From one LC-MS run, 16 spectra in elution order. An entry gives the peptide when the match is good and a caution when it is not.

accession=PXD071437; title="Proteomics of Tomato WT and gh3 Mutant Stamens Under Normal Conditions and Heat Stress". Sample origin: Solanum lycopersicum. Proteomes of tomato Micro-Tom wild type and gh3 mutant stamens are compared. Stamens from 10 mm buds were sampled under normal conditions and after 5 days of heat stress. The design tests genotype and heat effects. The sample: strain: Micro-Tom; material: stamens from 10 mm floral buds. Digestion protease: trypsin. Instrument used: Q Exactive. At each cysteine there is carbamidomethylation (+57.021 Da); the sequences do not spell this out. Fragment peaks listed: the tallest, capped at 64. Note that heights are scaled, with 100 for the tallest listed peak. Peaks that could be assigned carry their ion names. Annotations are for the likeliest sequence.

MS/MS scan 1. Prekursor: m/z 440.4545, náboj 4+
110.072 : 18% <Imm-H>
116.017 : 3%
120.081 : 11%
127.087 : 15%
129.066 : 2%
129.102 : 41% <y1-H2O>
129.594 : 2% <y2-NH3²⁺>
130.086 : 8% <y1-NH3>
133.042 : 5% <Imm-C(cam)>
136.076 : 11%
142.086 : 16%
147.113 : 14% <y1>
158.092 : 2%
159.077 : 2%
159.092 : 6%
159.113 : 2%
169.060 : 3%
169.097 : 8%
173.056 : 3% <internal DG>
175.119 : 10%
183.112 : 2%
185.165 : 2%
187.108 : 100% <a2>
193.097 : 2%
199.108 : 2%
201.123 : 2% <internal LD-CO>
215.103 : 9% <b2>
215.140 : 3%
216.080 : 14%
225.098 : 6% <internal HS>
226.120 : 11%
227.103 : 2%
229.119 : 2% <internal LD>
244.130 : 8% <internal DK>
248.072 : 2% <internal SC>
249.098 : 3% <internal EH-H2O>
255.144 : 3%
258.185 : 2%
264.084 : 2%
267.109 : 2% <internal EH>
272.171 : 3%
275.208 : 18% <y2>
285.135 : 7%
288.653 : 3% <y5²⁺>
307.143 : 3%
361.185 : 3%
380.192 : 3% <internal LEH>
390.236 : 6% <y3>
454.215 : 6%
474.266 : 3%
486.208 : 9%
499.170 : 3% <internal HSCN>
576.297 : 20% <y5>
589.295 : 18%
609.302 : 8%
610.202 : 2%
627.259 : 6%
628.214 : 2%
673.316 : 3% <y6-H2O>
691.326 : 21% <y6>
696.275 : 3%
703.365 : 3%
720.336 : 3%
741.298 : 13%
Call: DVLEHSCNLDGEDKK (confidence 90%)

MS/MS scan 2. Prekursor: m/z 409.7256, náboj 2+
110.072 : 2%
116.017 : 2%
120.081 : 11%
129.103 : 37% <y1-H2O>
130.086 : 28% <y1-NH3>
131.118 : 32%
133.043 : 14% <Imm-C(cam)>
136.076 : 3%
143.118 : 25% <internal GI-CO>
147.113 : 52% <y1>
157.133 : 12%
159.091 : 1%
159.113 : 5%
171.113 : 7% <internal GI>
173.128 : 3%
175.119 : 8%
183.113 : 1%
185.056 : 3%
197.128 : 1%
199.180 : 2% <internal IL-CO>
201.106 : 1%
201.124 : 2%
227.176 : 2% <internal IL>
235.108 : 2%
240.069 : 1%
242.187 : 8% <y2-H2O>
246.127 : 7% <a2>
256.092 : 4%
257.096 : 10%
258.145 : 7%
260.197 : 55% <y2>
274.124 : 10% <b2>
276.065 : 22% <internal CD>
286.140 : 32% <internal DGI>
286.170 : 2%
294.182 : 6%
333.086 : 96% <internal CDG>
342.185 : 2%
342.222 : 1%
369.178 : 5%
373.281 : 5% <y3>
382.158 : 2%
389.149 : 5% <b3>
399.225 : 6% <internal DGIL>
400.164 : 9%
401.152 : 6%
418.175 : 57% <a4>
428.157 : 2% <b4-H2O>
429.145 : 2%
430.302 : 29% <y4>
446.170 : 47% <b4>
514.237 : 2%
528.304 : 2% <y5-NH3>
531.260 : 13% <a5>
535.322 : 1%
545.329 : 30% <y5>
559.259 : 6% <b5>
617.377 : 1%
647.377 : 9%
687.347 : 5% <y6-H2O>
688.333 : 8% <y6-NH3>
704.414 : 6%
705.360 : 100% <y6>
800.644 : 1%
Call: ICDGILK (confidence 99%)

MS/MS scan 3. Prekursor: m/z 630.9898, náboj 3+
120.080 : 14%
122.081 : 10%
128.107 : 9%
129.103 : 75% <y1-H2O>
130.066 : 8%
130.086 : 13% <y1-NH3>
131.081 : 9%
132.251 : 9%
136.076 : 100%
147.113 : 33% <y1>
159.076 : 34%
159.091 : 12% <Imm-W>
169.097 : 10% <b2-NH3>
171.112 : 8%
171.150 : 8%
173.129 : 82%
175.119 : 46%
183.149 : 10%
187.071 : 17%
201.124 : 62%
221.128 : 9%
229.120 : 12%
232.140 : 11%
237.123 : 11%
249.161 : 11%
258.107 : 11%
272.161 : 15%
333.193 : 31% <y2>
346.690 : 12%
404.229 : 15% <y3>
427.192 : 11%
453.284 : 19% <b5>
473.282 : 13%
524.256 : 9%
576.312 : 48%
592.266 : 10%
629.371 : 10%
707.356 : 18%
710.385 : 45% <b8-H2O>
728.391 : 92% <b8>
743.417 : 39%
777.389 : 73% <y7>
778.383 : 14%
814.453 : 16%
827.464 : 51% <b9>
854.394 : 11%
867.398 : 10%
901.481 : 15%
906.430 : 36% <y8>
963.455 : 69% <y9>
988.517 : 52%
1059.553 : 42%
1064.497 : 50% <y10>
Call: KGPAVSSTVTGEGNTTAWK (confidence 99%)
Another precursor seems to contribute: SLASSANGVQIGR (2+), giving 175.119 y1, 201.124 b2, 232.140 y2, 272.161 b3, 473.282 y4, 629.371 y6, 743.417 y7, 814.453 y8, 901.481 y9, 988.517 y10, 1059.553 y11

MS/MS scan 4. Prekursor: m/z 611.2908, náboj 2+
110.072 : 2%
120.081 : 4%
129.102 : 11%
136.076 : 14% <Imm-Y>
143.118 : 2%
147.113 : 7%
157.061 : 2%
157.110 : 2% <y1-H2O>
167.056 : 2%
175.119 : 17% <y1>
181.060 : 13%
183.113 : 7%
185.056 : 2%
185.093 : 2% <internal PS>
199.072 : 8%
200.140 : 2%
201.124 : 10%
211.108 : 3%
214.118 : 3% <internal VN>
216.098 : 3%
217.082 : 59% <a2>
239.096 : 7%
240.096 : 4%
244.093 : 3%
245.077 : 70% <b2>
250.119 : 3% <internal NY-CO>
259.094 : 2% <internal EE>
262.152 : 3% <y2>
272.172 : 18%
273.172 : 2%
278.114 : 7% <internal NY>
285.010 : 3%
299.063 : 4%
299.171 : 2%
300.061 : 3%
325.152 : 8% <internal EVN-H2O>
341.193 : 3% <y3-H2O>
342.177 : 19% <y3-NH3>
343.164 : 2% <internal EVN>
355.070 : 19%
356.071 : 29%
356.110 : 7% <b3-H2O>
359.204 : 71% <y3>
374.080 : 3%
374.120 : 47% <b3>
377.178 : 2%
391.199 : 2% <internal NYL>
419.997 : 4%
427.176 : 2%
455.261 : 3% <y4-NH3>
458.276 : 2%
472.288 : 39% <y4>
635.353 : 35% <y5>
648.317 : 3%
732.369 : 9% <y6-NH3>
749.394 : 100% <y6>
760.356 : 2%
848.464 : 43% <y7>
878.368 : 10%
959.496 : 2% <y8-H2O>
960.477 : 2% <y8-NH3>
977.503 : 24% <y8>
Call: DEEVNYLPSR (confidence 99%)

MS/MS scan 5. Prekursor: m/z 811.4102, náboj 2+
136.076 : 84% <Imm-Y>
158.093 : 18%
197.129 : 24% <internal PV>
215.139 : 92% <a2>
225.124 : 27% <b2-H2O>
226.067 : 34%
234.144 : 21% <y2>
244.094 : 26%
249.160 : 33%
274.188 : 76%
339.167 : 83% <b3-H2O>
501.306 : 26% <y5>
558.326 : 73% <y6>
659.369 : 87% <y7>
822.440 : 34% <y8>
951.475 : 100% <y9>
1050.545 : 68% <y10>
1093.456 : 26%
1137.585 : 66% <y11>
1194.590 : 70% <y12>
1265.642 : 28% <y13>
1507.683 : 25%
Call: EINAGSVEYTGPVASK (confidence 99%)

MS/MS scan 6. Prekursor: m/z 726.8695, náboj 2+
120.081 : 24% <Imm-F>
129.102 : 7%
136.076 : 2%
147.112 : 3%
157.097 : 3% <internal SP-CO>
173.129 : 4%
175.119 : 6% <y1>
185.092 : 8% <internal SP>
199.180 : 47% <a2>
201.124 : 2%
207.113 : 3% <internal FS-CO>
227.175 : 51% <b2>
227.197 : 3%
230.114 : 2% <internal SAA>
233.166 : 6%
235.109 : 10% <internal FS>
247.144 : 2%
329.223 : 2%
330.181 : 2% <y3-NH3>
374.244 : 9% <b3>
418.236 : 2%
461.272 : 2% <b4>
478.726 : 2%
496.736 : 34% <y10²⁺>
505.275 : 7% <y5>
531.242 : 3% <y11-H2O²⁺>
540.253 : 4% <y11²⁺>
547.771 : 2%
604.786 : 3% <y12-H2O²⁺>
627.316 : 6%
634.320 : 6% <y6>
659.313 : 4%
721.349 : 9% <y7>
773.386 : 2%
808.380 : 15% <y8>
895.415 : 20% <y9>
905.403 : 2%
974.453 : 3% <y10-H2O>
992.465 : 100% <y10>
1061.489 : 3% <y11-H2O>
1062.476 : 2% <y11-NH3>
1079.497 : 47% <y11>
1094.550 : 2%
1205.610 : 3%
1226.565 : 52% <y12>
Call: ILFSPSSSESAATR (confidence 99%)

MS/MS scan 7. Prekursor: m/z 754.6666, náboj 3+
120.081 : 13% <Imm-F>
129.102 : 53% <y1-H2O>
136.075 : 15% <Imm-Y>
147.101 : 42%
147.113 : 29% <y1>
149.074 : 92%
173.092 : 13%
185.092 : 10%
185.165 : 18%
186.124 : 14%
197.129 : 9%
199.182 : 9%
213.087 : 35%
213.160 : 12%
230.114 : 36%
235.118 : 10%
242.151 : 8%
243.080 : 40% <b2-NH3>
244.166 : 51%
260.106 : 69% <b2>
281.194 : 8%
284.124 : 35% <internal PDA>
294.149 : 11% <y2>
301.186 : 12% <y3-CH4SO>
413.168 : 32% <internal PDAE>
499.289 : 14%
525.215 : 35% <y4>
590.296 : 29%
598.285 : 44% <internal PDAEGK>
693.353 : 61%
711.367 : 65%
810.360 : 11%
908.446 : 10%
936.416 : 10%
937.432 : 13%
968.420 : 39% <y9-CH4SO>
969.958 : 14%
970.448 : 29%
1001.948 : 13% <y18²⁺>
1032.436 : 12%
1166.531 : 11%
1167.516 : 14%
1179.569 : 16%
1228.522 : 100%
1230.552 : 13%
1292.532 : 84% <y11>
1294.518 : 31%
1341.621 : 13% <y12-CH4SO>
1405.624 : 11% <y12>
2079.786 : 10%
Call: MQPDAEGKLPYTGSFDCAM[Oxidation]K (confidence 90%)

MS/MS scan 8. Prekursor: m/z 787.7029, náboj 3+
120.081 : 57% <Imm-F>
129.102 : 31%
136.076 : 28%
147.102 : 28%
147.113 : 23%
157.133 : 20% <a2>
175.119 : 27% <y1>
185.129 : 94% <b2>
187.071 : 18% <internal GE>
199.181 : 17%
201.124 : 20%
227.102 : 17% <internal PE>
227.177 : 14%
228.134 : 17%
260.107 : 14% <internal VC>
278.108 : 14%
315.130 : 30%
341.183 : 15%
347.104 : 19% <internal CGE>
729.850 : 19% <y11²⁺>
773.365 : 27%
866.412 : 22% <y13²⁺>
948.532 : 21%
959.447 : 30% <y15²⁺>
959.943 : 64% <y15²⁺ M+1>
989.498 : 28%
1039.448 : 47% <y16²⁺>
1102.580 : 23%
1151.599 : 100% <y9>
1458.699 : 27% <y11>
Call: IAVCGECICFPEHQICVIR (confidence 90%)

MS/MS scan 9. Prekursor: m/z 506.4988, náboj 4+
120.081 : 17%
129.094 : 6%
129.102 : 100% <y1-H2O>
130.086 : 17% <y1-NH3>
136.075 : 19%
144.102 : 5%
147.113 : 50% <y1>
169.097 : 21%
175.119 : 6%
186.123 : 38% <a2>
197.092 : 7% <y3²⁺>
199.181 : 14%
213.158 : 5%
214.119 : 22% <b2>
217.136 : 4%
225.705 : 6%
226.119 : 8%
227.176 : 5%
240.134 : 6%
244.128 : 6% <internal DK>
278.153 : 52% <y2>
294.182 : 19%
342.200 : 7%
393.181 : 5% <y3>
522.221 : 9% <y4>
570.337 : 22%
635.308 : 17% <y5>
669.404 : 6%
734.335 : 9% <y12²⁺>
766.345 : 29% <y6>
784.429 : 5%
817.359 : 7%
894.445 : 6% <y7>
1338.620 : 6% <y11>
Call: VNVDKESDLEKMIEDMK (confidence 99%)

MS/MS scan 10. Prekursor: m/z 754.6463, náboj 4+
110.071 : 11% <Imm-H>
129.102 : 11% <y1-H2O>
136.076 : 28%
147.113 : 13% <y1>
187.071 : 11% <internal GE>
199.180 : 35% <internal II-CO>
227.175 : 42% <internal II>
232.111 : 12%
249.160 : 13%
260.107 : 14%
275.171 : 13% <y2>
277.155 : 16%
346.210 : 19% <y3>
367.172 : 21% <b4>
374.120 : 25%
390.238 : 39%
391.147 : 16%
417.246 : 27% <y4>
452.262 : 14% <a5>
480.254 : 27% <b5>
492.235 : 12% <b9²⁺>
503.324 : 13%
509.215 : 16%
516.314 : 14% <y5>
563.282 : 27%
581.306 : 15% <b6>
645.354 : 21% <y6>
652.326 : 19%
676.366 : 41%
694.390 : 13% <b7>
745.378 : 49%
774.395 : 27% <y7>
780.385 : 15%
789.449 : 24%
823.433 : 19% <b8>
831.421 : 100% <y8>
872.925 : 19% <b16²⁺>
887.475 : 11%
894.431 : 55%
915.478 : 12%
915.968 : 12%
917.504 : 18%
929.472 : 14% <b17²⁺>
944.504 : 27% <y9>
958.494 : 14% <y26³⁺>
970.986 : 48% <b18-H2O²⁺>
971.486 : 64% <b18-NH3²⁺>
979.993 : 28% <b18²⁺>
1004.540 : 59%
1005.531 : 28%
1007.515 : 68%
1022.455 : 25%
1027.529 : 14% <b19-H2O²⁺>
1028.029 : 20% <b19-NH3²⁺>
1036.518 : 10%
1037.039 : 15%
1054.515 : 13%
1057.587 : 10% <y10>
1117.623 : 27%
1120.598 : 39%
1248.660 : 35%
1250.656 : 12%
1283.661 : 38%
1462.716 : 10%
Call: AASHITLECALQTHPNITIIGEEVAAQK (confidence 99%)

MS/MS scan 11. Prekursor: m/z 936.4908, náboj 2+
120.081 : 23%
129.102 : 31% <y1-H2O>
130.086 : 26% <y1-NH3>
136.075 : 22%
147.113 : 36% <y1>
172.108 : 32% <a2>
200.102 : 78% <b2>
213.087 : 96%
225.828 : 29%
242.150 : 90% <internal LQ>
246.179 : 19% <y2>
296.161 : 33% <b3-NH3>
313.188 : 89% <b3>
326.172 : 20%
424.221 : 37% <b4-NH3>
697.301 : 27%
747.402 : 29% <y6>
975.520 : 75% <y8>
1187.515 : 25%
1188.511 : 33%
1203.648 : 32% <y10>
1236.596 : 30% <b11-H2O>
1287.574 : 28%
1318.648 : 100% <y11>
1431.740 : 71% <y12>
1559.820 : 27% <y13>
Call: QALQIDDIEVESWVVK (confidence 99%)

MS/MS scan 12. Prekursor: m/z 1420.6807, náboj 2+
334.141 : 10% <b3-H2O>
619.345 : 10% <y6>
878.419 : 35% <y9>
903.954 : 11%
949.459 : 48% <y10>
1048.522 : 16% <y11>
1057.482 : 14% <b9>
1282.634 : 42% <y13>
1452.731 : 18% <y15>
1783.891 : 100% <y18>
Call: TYSVTDLNYPSFAVSFVAGSDGSNTIK (confidence 90%)

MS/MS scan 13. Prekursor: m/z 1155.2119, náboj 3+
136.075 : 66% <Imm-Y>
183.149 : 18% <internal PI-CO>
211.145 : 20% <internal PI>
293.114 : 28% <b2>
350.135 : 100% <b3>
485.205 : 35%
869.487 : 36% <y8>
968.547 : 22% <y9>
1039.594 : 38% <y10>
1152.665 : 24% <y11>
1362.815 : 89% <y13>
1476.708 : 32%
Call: YEGYPSASMVDFACDTYGSPILAVSNLAVHTK (confidence 60%); none of these (confidence 40%)

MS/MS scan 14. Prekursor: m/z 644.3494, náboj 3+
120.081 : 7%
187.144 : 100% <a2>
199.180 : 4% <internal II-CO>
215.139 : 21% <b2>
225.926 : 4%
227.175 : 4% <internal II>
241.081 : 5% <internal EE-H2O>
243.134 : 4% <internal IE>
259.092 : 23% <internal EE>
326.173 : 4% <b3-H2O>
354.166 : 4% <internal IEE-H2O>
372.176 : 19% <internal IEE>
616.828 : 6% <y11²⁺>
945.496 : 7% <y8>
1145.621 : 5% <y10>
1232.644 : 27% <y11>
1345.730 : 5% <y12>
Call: TIEEIISSLENEALNKK (confidence 90%)

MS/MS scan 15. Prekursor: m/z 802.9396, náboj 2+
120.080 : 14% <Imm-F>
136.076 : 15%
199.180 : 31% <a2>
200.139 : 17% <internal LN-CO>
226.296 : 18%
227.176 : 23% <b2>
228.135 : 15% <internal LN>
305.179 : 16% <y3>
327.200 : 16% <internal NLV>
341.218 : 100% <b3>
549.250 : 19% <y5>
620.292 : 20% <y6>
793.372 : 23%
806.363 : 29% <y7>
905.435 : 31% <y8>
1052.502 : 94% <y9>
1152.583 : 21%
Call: ILNLVFVWAEDGTK (confidence 99%)

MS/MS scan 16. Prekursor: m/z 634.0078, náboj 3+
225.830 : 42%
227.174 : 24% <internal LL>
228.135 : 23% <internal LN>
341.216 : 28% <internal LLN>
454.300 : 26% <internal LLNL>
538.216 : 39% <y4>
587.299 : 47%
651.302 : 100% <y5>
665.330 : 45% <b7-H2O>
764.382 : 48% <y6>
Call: EGPVTQALLNLILEDM[Oxidation]K (confidence 60%); none of these (confidence 40%)